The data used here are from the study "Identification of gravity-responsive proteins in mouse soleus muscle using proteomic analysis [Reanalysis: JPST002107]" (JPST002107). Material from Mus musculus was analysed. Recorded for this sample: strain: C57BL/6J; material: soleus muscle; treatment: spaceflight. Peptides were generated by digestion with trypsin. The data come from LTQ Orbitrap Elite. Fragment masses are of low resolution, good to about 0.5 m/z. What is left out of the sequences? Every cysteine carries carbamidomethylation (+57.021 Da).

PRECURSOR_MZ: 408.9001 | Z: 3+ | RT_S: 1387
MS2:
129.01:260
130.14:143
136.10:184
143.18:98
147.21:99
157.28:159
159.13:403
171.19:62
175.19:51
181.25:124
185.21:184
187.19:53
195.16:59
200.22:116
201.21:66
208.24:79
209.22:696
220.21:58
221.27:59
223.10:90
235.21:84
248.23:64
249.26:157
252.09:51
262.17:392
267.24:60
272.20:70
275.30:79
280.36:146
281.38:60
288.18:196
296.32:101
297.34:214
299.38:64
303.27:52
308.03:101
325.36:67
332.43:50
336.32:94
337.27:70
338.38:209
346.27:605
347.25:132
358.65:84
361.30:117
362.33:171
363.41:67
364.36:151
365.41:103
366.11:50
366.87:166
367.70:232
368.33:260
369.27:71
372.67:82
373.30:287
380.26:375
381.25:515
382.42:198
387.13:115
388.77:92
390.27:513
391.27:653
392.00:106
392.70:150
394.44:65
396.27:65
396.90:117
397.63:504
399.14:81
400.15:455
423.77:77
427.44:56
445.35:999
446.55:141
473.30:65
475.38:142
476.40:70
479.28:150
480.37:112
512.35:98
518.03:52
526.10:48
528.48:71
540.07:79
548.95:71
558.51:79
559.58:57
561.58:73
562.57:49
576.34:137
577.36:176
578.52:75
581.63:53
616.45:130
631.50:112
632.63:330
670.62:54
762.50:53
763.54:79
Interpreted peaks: {"147.21": "y1 +K", "275.30": "y2 +K", "346.27": "y3 +A", "445.35": "y4 +V", "631.50": "y5 +W", "366.87": "y6^2+ +T", "423.77": "y7^2+ +N", "548.95": "y9^2+ +HI", "159.13": "immonium W", "446.55": "y4 M+1"}
Candidate: QHINTWVAKK (99%)
Chemical formula: C56H89N17O14
Error: +0.8 ppm